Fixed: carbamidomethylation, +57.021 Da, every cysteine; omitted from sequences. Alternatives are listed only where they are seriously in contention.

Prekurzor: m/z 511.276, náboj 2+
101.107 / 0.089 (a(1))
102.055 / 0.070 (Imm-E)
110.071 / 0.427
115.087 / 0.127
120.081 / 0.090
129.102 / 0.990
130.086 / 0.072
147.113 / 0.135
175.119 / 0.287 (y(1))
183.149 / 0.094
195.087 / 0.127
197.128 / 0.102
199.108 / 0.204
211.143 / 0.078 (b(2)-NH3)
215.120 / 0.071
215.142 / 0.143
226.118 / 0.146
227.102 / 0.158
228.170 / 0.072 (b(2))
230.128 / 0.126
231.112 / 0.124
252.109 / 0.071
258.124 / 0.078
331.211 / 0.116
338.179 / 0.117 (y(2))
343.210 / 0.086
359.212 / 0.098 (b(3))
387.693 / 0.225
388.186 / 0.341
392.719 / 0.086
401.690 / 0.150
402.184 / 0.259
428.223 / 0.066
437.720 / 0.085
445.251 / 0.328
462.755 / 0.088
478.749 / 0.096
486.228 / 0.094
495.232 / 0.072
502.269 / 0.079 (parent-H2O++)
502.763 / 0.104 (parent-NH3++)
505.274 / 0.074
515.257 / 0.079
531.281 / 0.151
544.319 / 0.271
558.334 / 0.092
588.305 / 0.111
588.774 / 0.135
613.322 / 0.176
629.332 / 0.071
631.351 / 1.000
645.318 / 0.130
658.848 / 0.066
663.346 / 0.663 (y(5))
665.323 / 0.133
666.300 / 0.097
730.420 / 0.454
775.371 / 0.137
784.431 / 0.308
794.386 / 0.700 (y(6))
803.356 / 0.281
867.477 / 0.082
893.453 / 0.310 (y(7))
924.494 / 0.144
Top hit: KVMPVEYR
Confidence in the match: firm
Could also be: none
Modifications: none | Elemental formula: C46H76N12O12S | Matched intensity: 22% | Bond coverage: 5 of 7 | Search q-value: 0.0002 | Neutral mass: 1020.537 Da | Residues whose order the peaks leave open: P4-E6

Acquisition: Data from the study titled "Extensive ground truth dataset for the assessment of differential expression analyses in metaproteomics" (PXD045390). Digestion protease: trypsin. Note that the data were acquired on Orbitrap Exploris 480 with HCD fragmentation.